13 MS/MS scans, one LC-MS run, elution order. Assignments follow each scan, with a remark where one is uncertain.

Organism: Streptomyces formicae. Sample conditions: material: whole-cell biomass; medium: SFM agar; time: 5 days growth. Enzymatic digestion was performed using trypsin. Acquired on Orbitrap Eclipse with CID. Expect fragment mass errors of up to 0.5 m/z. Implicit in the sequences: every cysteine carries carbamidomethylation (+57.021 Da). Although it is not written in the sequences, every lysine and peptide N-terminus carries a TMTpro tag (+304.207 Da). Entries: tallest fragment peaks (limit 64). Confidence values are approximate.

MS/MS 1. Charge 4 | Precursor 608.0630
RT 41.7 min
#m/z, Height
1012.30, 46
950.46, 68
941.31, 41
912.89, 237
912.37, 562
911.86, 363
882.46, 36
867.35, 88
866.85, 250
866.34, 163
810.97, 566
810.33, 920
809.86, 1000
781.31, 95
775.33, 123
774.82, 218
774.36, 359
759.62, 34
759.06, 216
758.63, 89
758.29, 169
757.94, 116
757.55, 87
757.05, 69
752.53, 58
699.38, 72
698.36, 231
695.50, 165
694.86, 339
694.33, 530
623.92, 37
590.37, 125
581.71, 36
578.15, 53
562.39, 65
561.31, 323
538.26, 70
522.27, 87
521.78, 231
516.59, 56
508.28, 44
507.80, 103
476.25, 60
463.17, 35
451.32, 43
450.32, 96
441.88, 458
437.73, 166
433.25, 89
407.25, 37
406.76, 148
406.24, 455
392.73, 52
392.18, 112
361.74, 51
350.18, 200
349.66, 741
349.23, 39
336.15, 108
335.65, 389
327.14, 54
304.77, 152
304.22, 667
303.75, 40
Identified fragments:
mz,ion
304.22,y2 2+
349.66,b3 2+
361.74,y3 2+
406.24,b4 2+
433.25,b1
441.88,b5 2+
521.78,b6 2+
561.31,b2
562.39,b2 isotope
590.37,y2-NH3
694.33,y9 2+ or b9 2+
698.36,b3
699.38,b3 isotope
774.36,y10 2+
809.86,y11 2+
866.85,y12 2+
882.46,b5
912.37,b13 2+
Possible identities:
  QQHIACPSCGTYN[+0.9840]KR	0.99
PTMs: deamidation on N13
Monoisotopic mass: 2428.2237 Da
Observed mass: 2428.223 Da
Order taken from the database: P7-Y12, K14-R15

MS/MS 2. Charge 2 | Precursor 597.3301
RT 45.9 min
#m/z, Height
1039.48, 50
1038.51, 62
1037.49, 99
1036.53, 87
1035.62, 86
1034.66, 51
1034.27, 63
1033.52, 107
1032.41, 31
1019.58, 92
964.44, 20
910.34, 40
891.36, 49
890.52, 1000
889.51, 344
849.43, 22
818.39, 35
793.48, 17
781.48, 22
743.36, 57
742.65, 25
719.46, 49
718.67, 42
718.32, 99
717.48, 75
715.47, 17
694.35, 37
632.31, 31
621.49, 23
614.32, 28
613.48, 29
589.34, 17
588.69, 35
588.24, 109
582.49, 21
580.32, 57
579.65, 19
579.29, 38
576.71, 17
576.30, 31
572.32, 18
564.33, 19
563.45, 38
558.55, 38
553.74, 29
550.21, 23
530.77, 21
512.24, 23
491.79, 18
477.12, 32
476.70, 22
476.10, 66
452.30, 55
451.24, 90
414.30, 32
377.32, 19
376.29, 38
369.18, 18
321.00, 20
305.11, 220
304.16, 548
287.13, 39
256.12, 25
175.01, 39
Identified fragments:
mz,ion
175.01,y1
287.13,y2-NH3
304.16,y2
376.29,b1
717.48,b4
718.32,y6
889.51,b6
Possible identities:
  AVLEGDER via the M+1 peak	0.98
PTMs: only the fixed ones
Monoisotopic mass: 1191.6420 Da
Observed mass: 1192.646 Da (M+1 peak)
Order taken from the database: L3-E4, G5-D6

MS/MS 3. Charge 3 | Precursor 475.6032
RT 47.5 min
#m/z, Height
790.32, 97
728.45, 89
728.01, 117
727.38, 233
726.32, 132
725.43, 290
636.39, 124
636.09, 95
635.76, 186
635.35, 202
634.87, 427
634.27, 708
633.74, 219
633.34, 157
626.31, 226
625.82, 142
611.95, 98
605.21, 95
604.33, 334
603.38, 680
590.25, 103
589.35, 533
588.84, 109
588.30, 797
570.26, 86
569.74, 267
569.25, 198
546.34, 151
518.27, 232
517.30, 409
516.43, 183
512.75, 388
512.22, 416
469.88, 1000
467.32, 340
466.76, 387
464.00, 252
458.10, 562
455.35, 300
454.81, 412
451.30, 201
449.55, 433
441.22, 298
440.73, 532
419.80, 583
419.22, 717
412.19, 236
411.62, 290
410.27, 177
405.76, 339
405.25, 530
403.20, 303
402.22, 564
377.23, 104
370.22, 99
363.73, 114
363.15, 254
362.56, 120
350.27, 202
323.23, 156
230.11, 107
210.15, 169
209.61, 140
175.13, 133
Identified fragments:
mz,ion
175.13,y1
363.15,y7 2+
402.22,y4
411.62,y8 2+
419.22,b6 2+
454.81,b7 2+
469.88,precursor-H2O 3+
512.22,b8 2+
517.30,y5
546.34,b3
569.25,b10 2+
588.30,y6
603.38,b4
604.33,b4 isotope
625.82,b11 2+
725.43,y7
726.32,y7 isotope
Possible identities:
  LGAGPHAN[+0.9840]GGLR	0.98
PTMs: deamidation on N8
Monoisotopic mass: 1423.7857 Da
Observed mass: 1423.788 Da
Order taken from the database: L1-A3

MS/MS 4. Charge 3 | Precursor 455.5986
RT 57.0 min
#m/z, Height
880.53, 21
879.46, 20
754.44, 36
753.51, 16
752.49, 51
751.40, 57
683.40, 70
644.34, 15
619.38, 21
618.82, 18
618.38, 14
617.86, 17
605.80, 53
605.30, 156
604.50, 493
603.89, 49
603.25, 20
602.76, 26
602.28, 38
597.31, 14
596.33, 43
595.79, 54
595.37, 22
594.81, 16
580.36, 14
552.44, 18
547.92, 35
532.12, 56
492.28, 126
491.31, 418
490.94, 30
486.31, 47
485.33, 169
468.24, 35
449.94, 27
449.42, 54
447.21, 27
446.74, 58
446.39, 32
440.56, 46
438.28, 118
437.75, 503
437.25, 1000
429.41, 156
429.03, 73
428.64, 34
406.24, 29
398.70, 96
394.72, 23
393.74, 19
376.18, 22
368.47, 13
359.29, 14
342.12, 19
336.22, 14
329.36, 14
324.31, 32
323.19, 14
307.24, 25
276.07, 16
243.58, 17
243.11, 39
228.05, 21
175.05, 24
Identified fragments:
mz,ion
175.05,y1
307.24,y5 2+
437.25,y7 2+
485.33,y4
486.31,y4 isotope
491.31,b2
492.28,b2 isotope
604.50,b3
751.40,b4
879.46,b5
Possible identities:
  ADLFQPGRR via the M+1 peak	0.99
PTMs: only the fixed ones
Monoisotopic mass: 1362.7693 Da
Observed mass: 1363.774 Da (M+1 peak)
Order taken from the database: A1-D2, P6-R8

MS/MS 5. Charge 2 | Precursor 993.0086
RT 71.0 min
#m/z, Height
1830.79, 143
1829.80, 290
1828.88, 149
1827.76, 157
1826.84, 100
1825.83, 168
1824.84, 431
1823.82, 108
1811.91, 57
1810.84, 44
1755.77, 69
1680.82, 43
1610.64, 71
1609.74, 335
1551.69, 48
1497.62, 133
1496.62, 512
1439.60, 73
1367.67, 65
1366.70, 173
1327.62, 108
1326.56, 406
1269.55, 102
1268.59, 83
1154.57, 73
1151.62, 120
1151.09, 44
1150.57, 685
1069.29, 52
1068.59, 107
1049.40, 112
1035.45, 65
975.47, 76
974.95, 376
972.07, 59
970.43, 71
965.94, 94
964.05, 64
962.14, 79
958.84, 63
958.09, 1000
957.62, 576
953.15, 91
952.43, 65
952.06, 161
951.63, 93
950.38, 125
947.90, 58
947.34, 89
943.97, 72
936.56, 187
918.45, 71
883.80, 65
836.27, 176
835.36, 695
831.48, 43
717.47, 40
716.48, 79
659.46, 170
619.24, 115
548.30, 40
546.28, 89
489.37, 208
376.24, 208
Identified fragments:
mz,ion
376.24,b1
489.37,b2
546.28,b3
548.30,y4
619.24,y5
659.46,b4
716.48,b5
717.47,b5 isotope
835.36,y7
836.27,y7 isotope
918.45,b7-H2O
936.56,b7
950.38,y8
1035.45,b8
1049.40,y9
1150.57,b9
1269.55,y11
1326.56,y12
1327.62,y12 isotope
1366.70,b11
1367.67,b11 isotope
1439.60,y13
1496.62,y14
1497.62,y14 isotope
1551.69,b13
1609.74,y15
1610.64,y15 isotope
1810.84,b15
1811.91,b15 isotope
Possible identities:
  AIGLGGYVDSEANCVR	0.99
PTMs: only the fixed ones
Monoisotopic mass: 1984.0009 Da
Observed mass: 1984.003 Da
Order taken from the database: G6-Y7, S10-E11, C14-V15

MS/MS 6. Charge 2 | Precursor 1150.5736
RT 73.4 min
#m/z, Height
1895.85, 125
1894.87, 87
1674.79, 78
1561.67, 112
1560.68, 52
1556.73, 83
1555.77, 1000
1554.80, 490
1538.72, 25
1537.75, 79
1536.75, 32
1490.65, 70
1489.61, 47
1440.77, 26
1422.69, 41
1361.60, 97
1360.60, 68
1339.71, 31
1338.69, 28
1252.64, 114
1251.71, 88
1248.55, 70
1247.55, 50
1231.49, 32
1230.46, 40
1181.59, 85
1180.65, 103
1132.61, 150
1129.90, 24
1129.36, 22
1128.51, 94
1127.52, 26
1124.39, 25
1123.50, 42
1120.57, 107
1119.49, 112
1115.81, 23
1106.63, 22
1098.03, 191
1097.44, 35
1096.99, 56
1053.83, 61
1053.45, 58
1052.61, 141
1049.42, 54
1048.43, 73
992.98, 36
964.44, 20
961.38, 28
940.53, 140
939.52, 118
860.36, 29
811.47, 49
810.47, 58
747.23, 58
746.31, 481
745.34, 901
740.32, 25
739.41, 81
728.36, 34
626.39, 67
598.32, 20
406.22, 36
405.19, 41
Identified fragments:
mz,ion
405.19,y3
406.22,b1
598.32,a3
626.39,b3
728.36,y6-NH3
739.41,b4
740.32,b4 isotope
745.34,y6
746.31,y6 isotope
810.47,b5
860.36,y7
939.52,b6
961.38,y8
1048.43,y9
1049.42,y9 isotope
1052.61,b7
1053.45,b7 isotope
1119.49,y10
1180.65,b8
1181.59,b8 isotope
1230.46,y11-NH3
1231.49,y11-NH3 isotope
1247.55,y11
1251.71,b9
1338.69,b10
1360.60,y12
1422.69,b11-NH3
1489.61,y13
1536.75,b12-H2O
1537.75,b12-NH3
1538.72,b12-NH3 isotope
1554.80,b12
1560.68,y14
1894.87,b15
1895.85,b15 isotope
Possible identities:
  TGYLAELQASTDPQDETR via the M+1 peak	0.70
  TGYLAELQ[+0.9840]ASTDPQDETR	0.30
A deamidated peptide is hard to tell from a heavier isotope of the unmodified one.
Observed mass: 2299.133 Da (M+1 peak)

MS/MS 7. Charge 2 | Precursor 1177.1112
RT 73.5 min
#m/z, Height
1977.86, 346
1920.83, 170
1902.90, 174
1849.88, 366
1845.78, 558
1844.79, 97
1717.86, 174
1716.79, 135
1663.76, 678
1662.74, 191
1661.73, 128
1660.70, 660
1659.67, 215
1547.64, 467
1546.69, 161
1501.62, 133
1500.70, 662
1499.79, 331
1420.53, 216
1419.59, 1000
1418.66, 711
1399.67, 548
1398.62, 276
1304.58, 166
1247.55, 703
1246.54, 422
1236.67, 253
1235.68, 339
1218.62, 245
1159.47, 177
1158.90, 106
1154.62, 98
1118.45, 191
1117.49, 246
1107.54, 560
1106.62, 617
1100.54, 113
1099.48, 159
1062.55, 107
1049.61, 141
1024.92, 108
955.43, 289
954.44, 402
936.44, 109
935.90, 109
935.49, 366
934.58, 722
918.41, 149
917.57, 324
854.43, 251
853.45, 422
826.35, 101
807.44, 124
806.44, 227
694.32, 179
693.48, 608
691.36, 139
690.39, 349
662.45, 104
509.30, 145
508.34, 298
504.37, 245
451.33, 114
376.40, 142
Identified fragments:
mz,ion
376.40,b1
451.33,y1
504.37,b3
508.34,y2
662.45,a4
690.39,b4
691.36,b4 isotope
693.48,y4
694.32,y4 isotope
806.44,y5
807.44,y5 isotope
853.45,b5
854.43,b5 isotope
917.57,y6-NH3
918.41,y6-NH3 isotope
934.58,y6
935.49,y6 isotope
954.44,b6
955.43,b6 isotope
1049.61,y7
1099.48,b7-H2O
1100.54,b7-H2O isotope
1106.62,y8
1117.49,b7
1118.45,b7 isotope
1218.62,y9-NH3 or a8
1235.68,y9
1236.67,y9 isotope
1246.54,b8
1398.62,y10
1418.66,b10
1499.79,y11
1546.69,b11
1659.67,b12
1662.74,y12
1716.79,b13
1717.86,b13 isotope
1844.79,b14
1902.90,y14-NH3
Possible identities:
  AGAWYTYEGDQLGQGK via the M+1 peak	0.99
PTMs: only the fixed ones
Monoisotopic mass: 2351.2043 Da
Observed mass: 2352.208 Da (M+1 peak)
Order taken from the database: G2-A3

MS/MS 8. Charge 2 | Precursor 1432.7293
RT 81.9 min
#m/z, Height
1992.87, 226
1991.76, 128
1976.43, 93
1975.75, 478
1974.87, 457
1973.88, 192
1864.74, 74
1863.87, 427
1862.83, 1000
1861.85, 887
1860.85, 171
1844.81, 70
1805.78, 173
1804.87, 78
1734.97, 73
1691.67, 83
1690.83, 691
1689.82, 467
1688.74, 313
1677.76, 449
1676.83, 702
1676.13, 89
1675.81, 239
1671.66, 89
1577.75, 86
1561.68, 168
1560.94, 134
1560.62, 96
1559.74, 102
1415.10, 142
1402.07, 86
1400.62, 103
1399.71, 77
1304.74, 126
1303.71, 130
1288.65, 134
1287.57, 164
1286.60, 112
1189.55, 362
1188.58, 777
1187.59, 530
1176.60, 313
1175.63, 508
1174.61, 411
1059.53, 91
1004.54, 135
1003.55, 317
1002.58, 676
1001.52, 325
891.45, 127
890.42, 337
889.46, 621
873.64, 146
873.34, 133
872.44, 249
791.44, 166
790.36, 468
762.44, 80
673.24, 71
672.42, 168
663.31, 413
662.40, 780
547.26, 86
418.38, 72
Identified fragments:
mz,ion
418.38,b1
547.26,b2
662.40,b3
663.31,b3 isotope
672.42,y6
673.24,y6 isotope
762.44,a5
790.36,b5
791.44,b5 isotope
872.44,y8
873.34,y8 isotope
889.46,b6
890.42,b6 isotope
1001.52,y9
1002.58,b7
1003.55,b7 isotope
1059.53,b8
1174.61,b9
1187.59,y11
1286.60,y12
1303.71,b10
1304.74,b10 isotope
1399.71,y13
1559.74,y14
1560.62,y14 isotope
1675.81,b13
1688.74,y15
1844.81,b15-NH3
1860.85,y17
1861.85,b15
1862.83,b15 isotope
1973.88,y18
Possible identities:
  IEDGAVIGDECLVGEESIVQGNVR via the M+2 peak	0.99
PTMs: only the fixed ones
Monoisotopic mass: 2861.4401 Da
Observed mass: 2863.444 Da (M+2 peak)
Order taken from the database: G4-A5, G14-E15, S17-I18, V19-R24

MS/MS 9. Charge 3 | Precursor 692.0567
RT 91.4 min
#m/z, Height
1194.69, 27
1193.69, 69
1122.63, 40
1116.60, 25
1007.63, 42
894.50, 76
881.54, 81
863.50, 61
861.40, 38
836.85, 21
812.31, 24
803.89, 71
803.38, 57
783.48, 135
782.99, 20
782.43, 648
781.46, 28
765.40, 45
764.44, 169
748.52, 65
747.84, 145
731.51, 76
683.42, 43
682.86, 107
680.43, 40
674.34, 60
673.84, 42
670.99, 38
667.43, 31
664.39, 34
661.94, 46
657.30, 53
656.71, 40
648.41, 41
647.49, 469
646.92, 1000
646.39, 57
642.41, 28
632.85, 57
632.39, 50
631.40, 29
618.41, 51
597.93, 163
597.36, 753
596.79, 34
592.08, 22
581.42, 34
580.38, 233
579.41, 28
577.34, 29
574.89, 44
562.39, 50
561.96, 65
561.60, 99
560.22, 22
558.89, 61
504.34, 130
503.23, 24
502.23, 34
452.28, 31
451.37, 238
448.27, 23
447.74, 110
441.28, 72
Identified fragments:
mz,ion
447.74,b5 2+
451.37,y1
452.28,y1 isotope
504.34,b6 2+
561.60,b7 2+
580.38,y2
581.42,y2 isotope
597.36,b8 2+
642.41,b3-H2O
646.92,b9 2+
667.43,y3
731.51,b4
747.84,b11 2+
764.44,y11 2+ or y4-H2O
782.43,y4
863.50,y5-H2O
881.54,y5
894.50,b5
1007.63,b6
1122.63,b7
1193.69,b8
1194.69,b8 isotope
Possible identities:
  EIIAYLDAVN[+0.9840]SEK	0.98
PTMs: deamidation on N10
Monoisotopic mass: 2073.1491 Da
Observed mass: 2073.148 Da
Order taken from the database: E1-A4

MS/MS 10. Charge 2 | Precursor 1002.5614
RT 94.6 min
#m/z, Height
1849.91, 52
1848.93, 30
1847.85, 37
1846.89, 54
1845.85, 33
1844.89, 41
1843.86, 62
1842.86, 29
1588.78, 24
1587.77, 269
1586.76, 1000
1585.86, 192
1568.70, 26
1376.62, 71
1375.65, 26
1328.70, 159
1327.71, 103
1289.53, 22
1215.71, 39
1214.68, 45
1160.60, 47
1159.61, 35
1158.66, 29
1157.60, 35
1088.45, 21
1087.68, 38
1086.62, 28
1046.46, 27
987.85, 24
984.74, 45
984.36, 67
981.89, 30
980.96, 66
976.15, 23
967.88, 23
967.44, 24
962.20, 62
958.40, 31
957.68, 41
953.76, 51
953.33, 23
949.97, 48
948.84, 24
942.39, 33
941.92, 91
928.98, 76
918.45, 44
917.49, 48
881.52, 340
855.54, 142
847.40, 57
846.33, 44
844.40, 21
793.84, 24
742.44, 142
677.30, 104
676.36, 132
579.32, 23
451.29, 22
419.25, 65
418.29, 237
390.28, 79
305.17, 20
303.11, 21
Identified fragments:
mz,ion
303.11,y2
390.28,a1
418.29,b1
419.25,b1 isotope
579.32,y4
676.36,y5
844.40,b5
846.33,y7
917.49,y8
957.68,b6
1046.46,y9
1086.62,b7
1157.60,b8
1158.66,b8 isotope
1159.61,y10
1214.68,b9
1215.71,b9 isotope
1327.71,b10
1375.65,y12
1568.70,y14-NH3
1585.86,y14
Possible identities:
  IPLSELEAGIPFEQR via the M+1 peak	0.99
PTMs: only the fixed ones
Monoisotopic mass: 2002.1060 Da
Observed mass: 2003.108 Da (M+1 peak)
Order taken from the database: P2-L3, S4-E5, F12-E13, Q14-R15

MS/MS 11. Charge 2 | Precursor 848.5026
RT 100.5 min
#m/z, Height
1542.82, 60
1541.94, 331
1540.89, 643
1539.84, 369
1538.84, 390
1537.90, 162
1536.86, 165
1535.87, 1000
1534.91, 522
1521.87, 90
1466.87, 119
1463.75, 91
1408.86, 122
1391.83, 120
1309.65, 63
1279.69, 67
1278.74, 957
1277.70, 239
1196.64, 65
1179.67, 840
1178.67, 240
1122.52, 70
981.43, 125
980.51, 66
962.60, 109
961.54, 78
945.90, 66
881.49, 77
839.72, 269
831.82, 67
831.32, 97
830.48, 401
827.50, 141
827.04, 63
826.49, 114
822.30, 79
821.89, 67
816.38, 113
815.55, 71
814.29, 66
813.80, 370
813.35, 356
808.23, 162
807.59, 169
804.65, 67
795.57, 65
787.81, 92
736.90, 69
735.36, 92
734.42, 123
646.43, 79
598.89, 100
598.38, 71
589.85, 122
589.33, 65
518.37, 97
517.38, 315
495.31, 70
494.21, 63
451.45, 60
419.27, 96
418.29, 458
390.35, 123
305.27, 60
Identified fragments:
mz,ion
390.35,a1
418.29,b1
419.27,b1 isotope
517.38,b2
518.37,b2 isotope
734.42,b4
815.55,y7
839.72,precursor-H2O 2+
881.49,b5
962.60,y8
980.51,b6
1122.52,y9
1178.67,b8-H2O
1179.67,y10
1196.64,b8
1278.74,y11
1279.69,y11 isotope
1309.65,b9
1391.83,b10-NH3
1408.86,b10
1521.87,b11
Possible identities:
  LVGCFVN[+0.9840]TLVLR	0.60
  another sequence or form	0.40
Observed mass: 1694.991 Da

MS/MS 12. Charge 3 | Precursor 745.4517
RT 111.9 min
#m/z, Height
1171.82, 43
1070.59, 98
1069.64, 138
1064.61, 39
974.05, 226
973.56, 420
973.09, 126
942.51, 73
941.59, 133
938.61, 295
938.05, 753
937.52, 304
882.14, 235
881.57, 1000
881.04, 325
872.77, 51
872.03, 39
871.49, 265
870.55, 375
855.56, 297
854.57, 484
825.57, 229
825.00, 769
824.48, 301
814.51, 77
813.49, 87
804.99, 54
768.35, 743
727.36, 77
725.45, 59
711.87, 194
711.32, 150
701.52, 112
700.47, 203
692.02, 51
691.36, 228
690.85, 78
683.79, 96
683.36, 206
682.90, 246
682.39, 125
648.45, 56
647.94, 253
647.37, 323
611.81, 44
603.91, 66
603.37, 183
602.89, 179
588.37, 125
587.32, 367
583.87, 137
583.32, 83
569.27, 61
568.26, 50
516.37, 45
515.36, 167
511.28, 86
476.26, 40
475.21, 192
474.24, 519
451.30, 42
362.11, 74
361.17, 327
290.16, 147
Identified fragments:
mz,ion
290.16,y2
361.17,y3
362.11,y3 isotope
474.24,y4
475.21,y4 isotope
515.36,b2
516.37,b2 isotope
569.27,y5-H2O
583.32,b8 2+
587.32,y5
588.37,y5 isotope
602.89,b9-H2O 2+
611.81,b9 2+
647.37,b10 2+
682.90,b11 2+
691.36,y14 2+
700.47,y6
701.52,y6 isotope
711.87,b12 2+
725.45,b4
768.35,b13 2+
813.49,y7
825.00,b14 2+
854.57,b5
855.56,b5 isotope
870.55,y8
871.49,y8 isotope
872.03,b15-H2O 2+
881.04,b15 2+
938.05,b16 2+
941.59,y9
942.51,y9 isotope
973.56,b17 2+
1064.61,b7
1069.64,y11
1070.59,y11 isotope
Possible identities:
  PLPLEPLTGAAGLLLLADR	0.99
PTMs: only the fixed ones
Monoisotopic mass: 2233.3370 Da
Observed mass: 2233.333 Da
Order taken from the database: P1-L2, P3-L4, P6-L7, D18-R19

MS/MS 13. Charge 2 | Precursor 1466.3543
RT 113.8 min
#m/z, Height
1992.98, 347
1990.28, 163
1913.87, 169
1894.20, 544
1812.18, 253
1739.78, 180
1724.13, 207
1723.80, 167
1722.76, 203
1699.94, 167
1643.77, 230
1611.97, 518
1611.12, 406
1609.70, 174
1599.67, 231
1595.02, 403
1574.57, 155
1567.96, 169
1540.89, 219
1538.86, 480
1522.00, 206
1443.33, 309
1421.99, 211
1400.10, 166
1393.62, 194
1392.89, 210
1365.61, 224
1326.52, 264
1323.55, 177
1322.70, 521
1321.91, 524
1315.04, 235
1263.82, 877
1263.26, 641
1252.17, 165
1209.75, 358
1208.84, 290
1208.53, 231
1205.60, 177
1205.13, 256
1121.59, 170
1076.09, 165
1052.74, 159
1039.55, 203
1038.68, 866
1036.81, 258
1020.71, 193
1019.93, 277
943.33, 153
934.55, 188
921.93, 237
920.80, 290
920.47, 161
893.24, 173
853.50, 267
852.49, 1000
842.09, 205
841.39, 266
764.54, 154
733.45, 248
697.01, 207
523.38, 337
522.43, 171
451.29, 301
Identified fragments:
mz,ion
451.29,y1
522.43,y2
852.49,b2
853.50,b2 isotope
920.80,y6
1019.93,y7
1038.68,b4
1039.55,b4 isotope
1208.84,b6
1321.91,b7
1392.89,b8
1522.00,y12-NH3
1538.86,y12
1611.12,b10
1894.20,b13-H2O
1990.28,y17-H2O
Possible identities:
  KDADAVLAAFAETVGEIVAK via the M+1 peak	0.99
PTMs: only the fixed ones
Monoisotopic mass: 2929.6946 Da
Observed mass: 2930.694 Da (M+1 peak)
Order taken from the database: K1-D2, A3-D4, A5-V6, A9-F10, A11-T13, G15-V18